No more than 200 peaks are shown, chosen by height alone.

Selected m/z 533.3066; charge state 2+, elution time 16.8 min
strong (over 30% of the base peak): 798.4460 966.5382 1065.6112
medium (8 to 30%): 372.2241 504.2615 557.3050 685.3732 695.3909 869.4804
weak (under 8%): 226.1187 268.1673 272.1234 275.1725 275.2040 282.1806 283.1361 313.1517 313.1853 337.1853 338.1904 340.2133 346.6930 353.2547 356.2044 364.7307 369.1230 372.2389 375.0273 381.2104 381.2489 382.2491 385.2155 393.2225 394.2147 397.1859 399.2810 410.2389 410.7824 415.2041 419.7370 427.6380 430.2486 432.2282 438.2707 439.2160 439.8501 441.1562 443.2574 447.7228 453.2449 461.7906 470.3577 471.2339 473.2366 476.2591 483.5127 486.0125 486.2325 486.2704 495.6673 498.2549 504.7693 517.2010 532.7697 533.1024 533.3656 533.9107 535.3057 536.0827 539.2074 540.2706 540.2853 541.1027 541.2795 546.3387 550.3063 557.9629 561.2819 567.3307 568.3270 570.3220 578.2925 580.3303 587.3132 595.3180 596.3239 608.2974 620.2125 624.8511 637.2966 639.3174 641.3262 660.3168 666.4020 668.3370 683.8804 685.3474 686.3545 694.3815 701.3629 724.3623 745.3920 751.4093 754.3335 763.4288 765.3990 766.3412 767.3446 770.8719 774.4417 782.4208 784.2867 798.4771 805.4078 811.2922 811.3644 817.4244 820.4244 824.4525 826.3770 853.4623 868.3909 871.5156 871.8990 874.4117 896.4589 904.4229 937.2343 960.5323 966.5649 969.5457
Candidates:
* VPALQANPQK (confidence 0.99)
PTMs: none | Mass error: +0.8 ppm | Backbone bonds with an ion: 8 of 9 | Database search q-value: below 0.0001 | Protein: Small ribosomal subunit protein uS12 (rpsL, Q57CQ3) | Location: 21-30 | Organism: Brucella abortus | Neutral mass: 1064.599 Da | Residues whose order the peaks leave open: Q9-K10
Explained peaks:
966.54  y9
1065.61  precursor
798.45  y7
869.48  y8
372.22  y3
685.37  y6
557.31  y5
410.24  internal-PALQ
694.38  b7
486.27  y4
381.25  b4
282.18  internal-PAL
353.25  a4
595.32  internal-PALQAN
226.12  internal-PQ
268.17  b3
275.17  y2
540.27  y5-NH3
668.34  y6-NH3
313.19  internal-ALQ

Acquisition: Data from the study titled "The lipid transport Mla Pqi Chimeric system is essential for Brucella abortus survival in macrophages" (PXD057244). Sample from Brucella abortus. Recorded for this sample: material: cell lysate; extract: Strep-tag affinity pull-down of MpcA (MagStrep XT beads). Digested with trypsin. Note that the instrument was timsTOF Pro.